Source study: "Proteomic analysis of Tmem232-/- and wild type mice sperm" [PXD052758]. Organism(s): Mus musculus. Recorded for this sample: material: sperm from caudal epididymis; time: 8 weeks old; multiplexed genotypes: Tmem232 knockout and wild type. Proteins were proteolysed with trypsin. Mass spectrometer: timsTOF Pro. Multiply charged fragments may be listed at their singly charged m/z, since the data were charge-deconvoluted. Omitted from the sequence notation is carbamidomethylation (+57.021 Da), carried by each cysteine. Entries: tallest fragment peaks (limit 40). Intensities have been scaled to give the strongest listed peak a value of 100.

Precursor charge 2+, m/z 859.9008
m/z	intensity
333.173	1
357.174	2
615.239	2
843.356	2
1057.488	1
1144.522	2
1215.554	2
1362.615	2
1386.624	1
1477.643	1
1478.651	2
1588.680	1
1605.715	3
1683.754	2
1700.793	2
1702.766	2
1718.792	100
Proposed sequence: LQDFASTIEVMEEGK with a sodium ion in place of a proton (+21.982 Da) (unlocalised)
Confidence: toss-up
Fragment ions: y(3) at 333.173 | y(7) at 843.356 | y(9) at 1057.488 | y(10) at 1144.522 | y(11) at 1215.554 | y(12) at 1362.615 | y(13) at 1477.643 | y(14) at 1605.715 | b(3) at 357.174 | b(12) at 1386.624 | y(14)-NH3 at 1588.680 | precursor at 1718.792 | y(13) iso1 at 1478.651